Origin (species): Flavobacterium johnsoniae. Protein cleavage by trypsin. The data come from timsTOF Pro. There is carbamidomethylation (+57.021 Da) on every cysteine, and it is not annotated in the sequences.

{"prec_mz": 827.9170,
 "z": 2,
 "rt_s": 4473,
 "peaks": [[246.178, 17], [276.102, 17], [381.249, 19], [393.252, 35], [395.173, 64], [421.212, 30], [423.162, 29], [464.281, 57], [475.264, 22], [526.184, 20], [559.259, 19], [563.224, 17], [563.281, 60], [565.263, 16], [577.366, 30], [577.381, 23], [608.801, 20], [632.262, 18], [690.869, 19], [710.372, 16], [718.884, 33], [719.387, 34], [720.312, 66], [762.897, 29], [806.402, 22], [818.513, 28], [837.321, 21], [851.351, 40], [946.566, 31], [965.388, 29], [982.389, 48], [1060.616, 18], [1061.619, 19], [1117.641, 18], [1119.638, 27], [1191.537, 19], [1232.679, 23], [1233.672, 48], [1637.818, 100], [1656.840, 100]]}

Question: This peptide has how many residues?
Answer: A total of 15 residues.

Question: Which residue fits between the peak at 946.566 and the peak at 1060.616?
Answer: Peak-to-peak difference 114.050; matches asparagine (N), residue mass 114.043.

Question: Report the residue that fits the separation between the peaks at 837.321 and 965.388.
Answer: A residue mass of 128.059, that of glutamine (Q), matches the observed gap of 128.067.

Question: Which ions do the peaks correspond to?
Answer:
y2 +VK	246.178
y3 +F	393.252
y4 +A	464.281
y5 +L	577.366
y7 +QI	818.513
y8 +Q	946.566
y9 +N	1060.616
y10 +G	1117.641
y11 +N[Deamidated]	1232.679
y13(2+) +GF	718.884
b3 +MSG	276.102
b4 +F	423.162
b8	837.321
b9 +Q	965.388
b11 +IL	1191.537
y13-17(2+)	710.372
a4	395.173
y13(2+)+i	719.387
y9+i	1061.619

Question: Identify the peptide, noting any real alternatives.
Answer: MSGFN[Deamidated]GNQQILAFVK
How sure: 99%

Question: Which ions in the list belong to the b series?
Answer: b3, b4, b8, b9 and b11.

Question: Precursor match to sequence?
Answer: The calculated m/z comes out at 827.9165, for an error of +0.6 ppm.

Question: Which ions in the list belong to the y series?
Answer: y2, y3, y4, y5, y7, y8, y9, y10, y11 and y13.

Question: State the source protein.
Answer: CarboxypepD_reg-like domain-containing protein (SAMN05444388_101465, A0A1M5GLI3), residues 224 to 238; number of other genes with the same peptide: 1.